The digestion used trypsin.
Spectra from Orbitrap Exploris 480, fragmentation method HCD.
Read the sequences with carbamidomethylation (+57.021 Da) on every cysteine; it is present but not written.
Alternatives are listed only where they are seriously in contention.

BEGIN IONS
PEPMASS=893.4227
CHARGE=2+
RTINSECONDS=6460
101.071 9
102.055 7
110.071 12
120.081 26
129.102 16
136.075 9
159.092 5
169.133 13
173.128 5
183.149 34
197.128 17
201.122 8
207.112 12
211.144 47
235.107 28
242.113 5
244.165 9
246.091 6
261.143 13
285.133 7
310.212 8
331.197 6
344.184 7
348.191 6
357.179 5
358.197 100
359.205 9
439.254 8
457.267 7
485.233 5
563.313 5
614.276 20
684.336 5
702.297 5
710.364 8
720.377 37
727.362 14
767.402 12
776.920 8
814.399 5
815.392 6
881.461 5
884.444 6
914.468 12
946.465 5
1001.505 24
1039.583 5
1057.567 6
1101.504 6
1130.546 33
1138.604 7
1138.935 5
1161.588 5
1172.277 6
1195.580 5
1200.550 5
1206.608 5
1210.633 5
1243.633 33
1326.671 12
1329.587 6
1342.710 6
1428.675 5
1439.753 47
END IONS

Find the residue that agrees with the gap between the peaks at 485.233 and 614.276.
Gap of 129.043 observed, consistent with residue mass 129.043 for glutamate (E).

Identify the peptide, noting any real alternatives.
DLQQEISDGDVEVPLE 0.99

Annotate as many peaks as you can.
mz,ion
101.071,imm. Q
102.055,imm. E
201.122,a2
261.143,y2
310.212,internal VPL
357.179,b3
358.197,y3
439.254,y4-H2O
457.267,y4
485.233,b4
614.276,b5
727.362,b6
814.399,b7
1200.550,b11
1329.587,b12
1428.675,b13
Probably mixed in: AYLPVIESFGFSSTLR, 2+, precursor 893.98. Ions: b2 235.107, b3 348.191, y5 563.313, y7 767.402, y9 1001.505, y10 1130.546, y11 1243.633, y12 1342.710, y13 1439.753